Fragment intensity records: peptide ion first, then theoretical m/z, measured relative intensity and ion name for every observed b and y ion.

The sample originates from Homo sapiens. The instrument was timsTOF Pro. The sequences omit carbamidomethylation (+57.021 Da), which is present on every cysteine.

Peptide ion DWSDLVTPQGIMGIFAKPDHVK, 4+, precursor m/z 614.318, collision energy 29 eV
595.320|1000 y5
706.890|815 y13^2
819.445|800 y15^2
617.257|762 b5
621.837|584 y11^2
716.325|531 b6
504.173|523 b4
383.240|438 y3
794.452|438 y7
919.503|369 y17^2
723.415|269 y6

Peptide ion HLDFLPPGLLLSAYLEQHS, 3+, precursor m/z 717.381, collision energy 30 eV
495.774|1000 b9^2
251.150|937 b2
776.357|858 y6
934.427|779 y8
847.394|701 y7
723.382|646 b6
1047.510|590 y9
1103.625|590 b10
990.541|583 b9
626.330|536 b5
877.457|504 b8
513.246|496 b4
608.858|402 b11^2

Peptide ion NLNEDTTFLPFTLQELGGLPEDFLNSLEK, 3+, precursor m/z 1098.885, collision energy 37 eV
471.220|1000 b4
596.298|891 y10^2
590.314|731 y5
1191.589|647 y10
1304.681|361 y23^2
1048.495|219 b9
1393.663|185 b12
652.840|160 y11^2
687.294|92 b6
681.351|84 y12^2

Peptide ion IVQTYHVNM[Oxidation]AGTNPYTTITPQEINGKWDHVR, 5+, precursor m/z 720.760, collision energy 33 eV
615.800|1000 b11^2
790.402|971 y13^2
587.290|806 b10^2
666.324|705 b12^2
897.469|676 y7
723.346|655 b13^2
1078.050|640 y18^2
739.879|633 y12^2
605.329|468 b5
897.468|410 y15^2
955.500|288 b8

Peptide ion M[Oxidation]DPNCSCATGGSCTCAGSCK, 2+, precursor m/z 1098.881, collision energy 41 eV
721.228|1000 b6
451.197|876 y4
634.196|724 b5
943.343|689 y8
474.165|655 b4
522.234|600 y5
394.175|503 y3
1087.396|462 y10
783.312|435 y7
682.265|359 y6
881.259|331 b7
1167.386|324 b11
1053.343|297 b9
1144.418|166 y11
1245.466|131 y12

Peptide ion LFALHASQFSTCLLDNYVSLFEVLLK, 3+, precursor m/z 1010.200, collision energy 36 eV
991.477|1000 b17^2
852.924|487 b15^2
795.411|393 b14^2
740.409|371 b7
682.327|368 b12^2
373.281|299 y3
1439.778|289 y12
948.576|271 y8
1015.536|258 b9
260.197|255 y2
1041.012|255 b18^2
1102.568|255 b10
1203.616|251 b11
738.869|233 b13^2
913.492|226 y15^2
601.392|217 y5
861.544|211 y7
909.946|211 b16^2
1476.730|211 b13
472.349|195 y4
1007.532|173 y17^2
748.460|151 y6
1084.528|148 b19^2
1081.066|141 y18^2
868.468|132 b8
1047.645|123 y9

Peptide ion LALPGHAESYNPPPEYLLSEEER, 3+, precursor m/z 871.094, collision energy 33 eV
729.859|1000 y12^2
762.363|468 y6
577.285|434 b11^2
1153.564|403 b11
674.338|377 b13^2
787.386|322 b15^2
625.812|303 b12^2
649.279|292 y5
520.264|210 b10^2
1154.560|208 b21^2
438.227|186 y7^2
868.412|186 y14^2
433.204|169 y3
925.460|165 b17^2
868.918|159 b16^2
562.247|157 y4
589.346|157 b6
660.383|153 b7
1157.535|153 y20^2
298.213|148 b3
438.732|144 b9^2
1361.658|138 y11
1038.510|133 y8
681.333|131 y11^2
875.447|121 y7
786.881|112 y13^2
982.002|104 b18^2
1039.521|104 b10
1458.711|104 y12
1264.606|100 y10
632.806|70 y10^2
1167.553|70 y9
876.457|53 b9
1250.616|38 b12

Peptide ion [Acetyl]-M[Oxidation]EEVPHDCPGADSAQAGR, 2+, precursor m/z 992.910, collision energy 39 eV
448.138|1000 b3
303.178|616 y3
929.444|497 y10
589.305|404 y6
775.369|371 y8
832.391|338 y9
704.332|238 y7

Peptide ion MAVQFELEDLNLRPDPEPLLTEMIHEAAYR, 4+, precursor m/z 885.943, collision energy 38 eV
885.448|1000 y15^2
430.225|926 y7^2
430.212|743 b4
1069.539|634 y18^2
706.323|566 b6
746.358|560 y6
780.398|526 b13^2
772.401|497 y13^2
886.438|469 b15^2
480.257|428 y4
409.219|406 y3
338.182|400 y2
302.153|326 b3
1220.573|320 y10
990.483|309 y8
859.442|292 y7
577.280|251 b5
1063.476|51 b9

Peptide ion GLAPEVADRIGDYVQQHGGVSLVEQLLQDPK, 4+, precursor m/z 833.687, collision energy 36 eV
600.335|1000 y5
713.401|984 y13^2
1069.566|945 y19^2
741.912|758 y14^2
597.809|750 b12^2
1181.611|742 b23^2
535.298|711 y9^2
1127.079|688 y20^2
468.245|625 b5
567.314|609 b6
810.441|602 y15^2
953.974|602 b18^2
1069.589|602 y9
713.419|578 y6
841.478|500 y7
485.764|492 y8^2
909.479|492 b9
938.500|477 y17^2
1269.705|422 y11
487.251|375 y4
359.193|297 y3
1075.535|266 b21^2
988.034|234 y18^2
970.520|203 y8
925.463|78 b17^2

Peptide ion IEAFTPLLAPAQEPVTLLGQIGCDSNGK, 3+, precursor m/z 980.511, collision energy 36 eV
779.898|1000 y15^2
204.134|924 y2
562.287|891 b5
737.288|882 y7
956.545|580 b9
680.267|563 y6
885.508|361 b8
1035.452|319 y10
850.372|227 y8
992.494|227 y19^2
1148.536|84 y11

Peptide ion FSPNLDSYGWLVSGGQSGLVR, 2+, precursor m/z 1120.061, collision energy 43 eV
773.426|1000 y8
860.458|952 y9
444.293|643 y4
1478.775|643 y14
761.346|583 b7
1167.510|560 b10
1379.663|560 b12
716.405|107 y7